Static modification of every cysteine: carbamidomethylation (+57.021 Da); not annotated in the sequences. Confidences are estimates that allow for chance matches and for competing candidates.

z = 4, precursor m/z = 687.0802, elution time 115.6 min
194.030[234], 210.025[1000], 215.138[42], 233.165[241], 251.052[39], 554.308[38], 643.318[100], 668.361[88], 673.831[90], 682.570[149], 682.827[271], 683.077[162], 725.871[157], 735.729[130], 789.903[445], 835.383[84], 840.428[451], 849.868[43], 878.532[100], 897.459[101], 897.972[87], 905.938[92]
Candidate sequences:
* IFSEQGSWMTGADVEGGN[Deamidated]KGHRPGVK, probability 80%
Precursor neutral mass: 2744.292 Da
Ion assignments:
- a2, 233.165
- y11++, 554.308
- y13++, 668.361
- precursor-NH3++++, 682.827
- precursor-NH3++++ isotope, 683.077
- y14++, 725.871
- y16++, 789.903
- y17++, 840.428
- y8, 878.532

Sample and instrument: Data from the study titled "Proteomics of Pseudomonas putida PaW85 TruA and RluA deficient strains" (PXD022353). This one is from Pseudomonas putida KT2440. The protein sample was treated with trypsin for digestion. Instrument: LTQ Orbitrap XL.